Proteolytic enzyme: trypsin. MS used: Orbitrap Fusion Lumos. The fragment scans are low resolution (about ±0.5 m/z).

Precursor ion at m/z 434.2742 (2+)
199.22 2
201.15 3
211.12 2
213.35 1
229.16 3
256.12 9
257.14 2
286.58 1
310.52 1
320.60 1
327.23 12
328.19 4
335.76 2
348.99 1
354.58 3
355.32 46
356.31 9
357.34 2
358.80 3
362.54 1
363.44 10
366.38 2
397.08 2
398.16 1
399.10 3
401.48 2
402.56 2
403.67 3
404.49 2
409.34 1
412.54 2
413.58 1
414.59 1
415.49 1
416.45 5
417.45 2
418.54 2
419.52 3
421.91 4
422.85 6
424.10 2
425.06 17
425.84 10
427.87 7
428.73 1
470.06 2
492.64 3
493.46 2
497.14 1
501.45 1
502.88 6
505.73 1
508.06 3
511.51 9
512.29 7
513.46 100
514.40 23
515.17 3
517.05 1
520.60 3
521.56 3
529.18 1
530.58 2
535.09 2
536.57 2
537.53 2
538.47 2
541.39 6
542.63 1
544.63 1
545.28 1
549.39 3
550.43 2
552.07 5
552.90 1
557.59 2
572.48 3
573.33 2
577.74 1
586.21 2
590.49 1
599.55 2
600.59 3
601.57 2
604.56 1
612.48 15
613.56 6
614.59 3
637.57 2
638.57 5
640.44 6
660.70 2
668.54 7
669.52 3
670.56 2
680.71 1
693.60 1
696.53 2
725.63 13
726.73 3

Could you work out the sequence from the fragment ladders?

The precursor is at m/z 434.2742, its charge is 2+, and its neutral mass is 866.534 Da.

y series, read from the C-terminus, beginning at water plus a proton (19.018):
y? 416.45: +397.43 = a stretch of undetermined residues
y? 513.46: +97.01 = P
y? 612.48: +99.02 = V
y? 725.63: +113.15 = L/I
What is left from the last y ion to MH+: 141.91 = possibly A + A

From the N-terminus, the b series, with one proton (1.007) as its origin:
b? 256.12: +255.11 = tentatively R + V, order unknown
b? 355.32: +99.20 = V

These singly charged ions give only part of the sequence: (141.91 Da)LVP(397.43 Da). L stands for leucine or isoleucine, which have the same mass.

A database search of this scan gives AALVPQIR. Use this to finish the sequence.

141.91 Da is AA, whose residues add up to 142.074.
397.43 Da is QIR, whose residues add up to 397.244.
Peptide mass: 866.534 Da (calculated).

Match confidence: near certain
Annotated peaks: 513.46: y_4, 355.32: b_4, 514.40: y_4 isotope, 612.48: y_5, 725.63: y_6, 363.44: y_6 2+, 356.31: b_4 isotope, 256.12: b_3, 613.56: y_5 isotope, 416.45: y_3, 726.73: y_6 isotope, 417.45: y_3 isotope